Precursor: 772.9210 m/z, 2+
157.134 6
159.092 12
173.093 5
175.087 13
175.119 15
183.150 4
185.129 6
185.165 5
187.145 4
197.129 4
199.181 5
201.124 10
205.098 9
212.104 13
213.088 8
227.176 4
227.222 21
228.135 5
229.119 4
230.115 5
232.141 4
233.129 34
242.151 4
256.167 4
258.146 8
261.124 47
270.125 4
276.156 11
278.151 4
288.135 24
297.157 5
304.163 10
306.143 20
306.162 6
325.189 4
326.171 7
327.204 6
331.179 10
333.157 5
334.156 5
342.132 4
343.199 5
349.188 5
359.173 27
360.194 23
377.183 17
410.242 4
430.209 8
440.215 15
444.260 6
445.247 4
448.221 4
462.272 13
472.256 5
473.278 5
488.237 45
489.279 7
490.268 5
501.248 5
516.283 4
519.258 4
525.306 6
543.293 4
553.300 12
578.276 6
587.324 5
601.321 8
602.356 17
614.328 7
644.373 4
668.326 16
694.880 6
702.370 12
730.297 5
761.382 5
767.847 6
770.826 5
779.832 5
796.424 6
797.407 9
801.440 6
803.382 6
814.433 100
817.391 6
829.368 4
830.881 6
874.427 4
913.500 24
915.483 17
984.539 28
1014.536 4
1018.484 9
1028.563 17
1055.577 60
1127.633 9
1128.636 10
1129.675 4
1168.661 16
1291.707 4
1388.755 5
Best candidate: FGTAIAAVPDLNLDK
Confidence in the match: confident
Modified residues: none
Chemical formula: C70H113N17O22
Precursor error: +1.8 ppm
Intensity explained: 45%
Bonds covered: 8 of 14
Protein match: Integrin alpha-1 isoform X1 (itga1, A0A8M9QKV2)
Observed mass: 1543.827 Da
Peak identities: 205.10 b2+; 212.10 internal-GTA-H2O; 230.12 internal-GTA; 242.15 internal-AAV; 256.17 internal-AIA; 278.15 a3+; 288.14 b3-H2O+; 306.14 b3+; 326.17 internal-PDL; 327.20 internal-AIAA; 343.20 internal-GTAI; 349.19 a4+; 359.17 b4-H2O+; 377.18 b4+; 440.22 internal-PDLN; 462.27 a5+; 472.26 b5-H2O+; 490.27 b5+; 543.29 b6-H2O+; 553.30 internal-PDLNL; 602.36 y5+; 614.33 b7-H2O+; 668.33 internal-PDLNLD; 796.42 y7-H2O+; 797.41 y7-NH3+; 814.43 y7+; 913.50 y8+; 984.54 y9+; 1055.58 y10+; 1168.66 y11+

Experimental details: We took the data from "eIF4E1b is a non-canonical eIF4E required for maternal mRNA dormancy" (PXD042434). The biological source of the sample is Danio rerio. Anti-GFP agarose immunoprecipitation from oocyte or embryo lysates, on-bead tryptic digestion; nanoLC (PepMap C18, 120 min gradient) on Orbitrap Exploris 480 or Orbitrap Eclipse with FAIMS, data-dependent acquisition. Proteolytic enzyme: trypsin. Acquired with HCD fragmentation.